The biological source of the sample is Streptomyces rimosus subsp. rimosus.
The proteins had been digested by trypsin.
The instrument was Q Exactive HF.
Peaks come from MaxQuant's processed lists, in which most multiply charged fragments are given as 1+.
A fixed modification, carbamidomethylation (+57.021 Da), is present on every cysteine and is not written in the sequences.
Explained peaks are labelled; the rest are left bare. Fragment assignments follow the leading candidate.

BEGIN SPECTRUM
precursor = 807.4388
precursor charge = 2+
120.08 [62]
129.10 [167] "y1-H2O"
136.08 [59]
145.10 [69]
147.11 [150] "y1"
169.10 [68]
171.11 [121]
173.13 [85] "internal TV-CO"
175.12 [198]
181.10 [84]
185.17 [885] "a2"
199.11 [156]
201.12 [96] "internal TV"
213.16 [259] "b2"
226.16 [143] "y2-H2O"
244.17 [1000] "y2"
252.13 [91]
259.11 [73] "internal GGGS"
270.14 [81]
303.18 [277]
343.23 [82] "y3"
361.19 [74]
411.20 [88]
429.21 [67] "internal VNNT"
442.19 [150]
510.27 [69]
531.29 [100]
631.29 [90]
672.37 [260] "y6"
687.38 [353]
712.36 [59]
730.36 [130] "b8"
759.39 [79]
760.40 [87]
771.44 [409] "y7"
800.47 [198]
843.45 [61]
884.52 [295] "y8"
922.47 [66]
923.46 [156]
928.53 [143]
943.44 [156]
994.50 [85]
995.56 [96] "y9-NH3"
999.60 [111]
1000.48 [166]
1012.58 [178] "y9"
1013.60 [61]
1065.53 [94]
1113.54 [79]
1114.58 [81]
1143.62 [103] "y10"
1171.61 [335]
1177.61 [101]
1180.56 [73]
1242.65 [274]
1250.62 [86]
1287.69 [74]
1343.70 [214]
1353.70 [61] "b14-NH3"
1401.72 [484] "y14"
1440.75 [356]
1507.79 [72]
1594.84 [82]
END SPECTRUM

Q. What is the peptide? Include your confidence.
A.
* LVGGGSMQIVNNTVPK (0.99)

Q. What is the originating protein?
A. Vitamin B12-dependent ribonucleotide reductase (nrdJ, A0ABY3YX39), residues 581 to 596.

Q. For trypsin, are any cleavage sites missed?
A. Missed sites: 0.

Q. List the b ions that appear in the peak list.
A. b2 and b8.